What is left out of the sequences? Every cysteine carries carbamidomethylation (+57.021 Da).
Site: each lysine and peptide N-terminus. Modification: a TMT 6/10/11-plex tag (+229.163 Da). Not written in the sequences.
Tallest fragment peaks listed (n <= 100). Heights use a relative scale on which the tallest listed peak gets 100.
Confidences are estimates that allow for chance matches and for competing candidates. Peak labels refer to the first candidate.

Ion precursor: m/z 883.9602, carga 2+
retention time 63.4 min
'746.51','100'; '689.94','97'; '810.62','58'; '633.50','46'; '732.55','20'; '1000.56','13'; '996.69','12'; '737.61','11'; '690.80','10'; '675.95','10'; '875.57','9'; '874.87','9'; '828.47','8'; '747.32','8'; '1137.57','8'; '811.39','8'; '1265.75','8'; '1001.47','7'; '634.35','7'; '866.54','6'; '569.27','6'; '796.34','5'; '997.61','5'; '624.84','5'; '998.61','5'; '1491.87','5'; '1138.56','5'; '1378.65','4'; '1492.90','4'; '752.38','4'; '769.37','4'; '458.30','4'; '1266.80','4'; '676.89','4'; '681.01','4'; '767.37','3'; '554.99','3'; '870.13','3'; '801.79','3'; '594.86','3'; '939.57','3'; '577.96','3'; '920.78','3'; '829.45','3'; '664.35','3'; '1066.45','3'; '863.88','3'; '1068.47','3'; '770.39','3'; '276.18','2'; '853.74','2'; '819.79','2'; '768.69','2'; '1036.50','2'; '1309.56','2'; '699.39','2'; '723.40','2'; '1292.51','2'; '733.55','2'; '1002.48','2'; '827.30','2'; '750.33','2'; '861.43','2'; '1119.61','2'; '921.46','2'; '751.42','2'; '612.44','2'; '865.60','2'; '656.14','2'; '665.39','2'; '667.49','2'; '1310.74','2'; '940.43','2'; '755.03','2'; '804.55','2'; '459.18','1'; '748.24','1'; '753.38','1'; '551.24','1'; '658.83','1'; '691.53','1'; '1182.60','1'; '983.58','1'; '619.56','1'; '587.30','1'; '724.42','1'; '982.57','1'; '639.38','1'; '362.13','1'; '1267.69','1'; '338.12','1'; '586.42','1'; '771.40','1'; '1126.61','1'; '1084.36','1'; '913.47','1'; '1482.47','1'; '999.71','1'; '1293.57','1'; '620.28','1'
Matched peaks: 276.18: y2, 458.30: b2, 459.18: b2 isotope, 569.27: b3-NH3, 633.50: b9++, 689.94: b10++, 699.39: b4, 737.61: b11-H2O++, 746.51: b11++, 767.37: y6, 810.62: b12++ or b5-H2O, 828.47: b5, 829.45: b5 isotope, 874.87: prec-H2O++, 939.57: y8, 940.43: y8 isotope, 1000.56: b7, 1001.47: b7 isotope, 1068.47: y9, 1137.57: b8, 1138.56: b8 isotope, 1265.75: b9, 1266.80: b9 isotope, 1309.56: y11, 1310.74: y11 isotope, 1378.65: b10, 1491.87: b11, 1492.90: b11 isotope
Best candidate: IDQLEGDHQLIQE, probability 99%
Modifications: only the fixed ones
Theoretical neutral mass: 1765.9049 Da
Matched intensity: 65%
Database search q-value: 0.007
Protein match: Alpha-actinin-1 (ACTN1, P12814)
Organism: Homo sapiens
Measured neutral mass: 1765.906 Da
Termini: one end was not made by the enzyme
Order not shown by the fragments: I1-D2, Q3-L4, G6-D7, Q12-E13

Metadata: The sample was prepared from Homo sapiens. Recorded for this sample: material: washed platelets; clinical group: healthy; extract: phosphotyrosine immunoaffinity enriched peptides. enzyme=trypsin. The measurements used Orbitrap Fusion ETD as the mass spectrometer and CID for fragmentation. The fragment scans are low resolution (about ±0.5 m/z).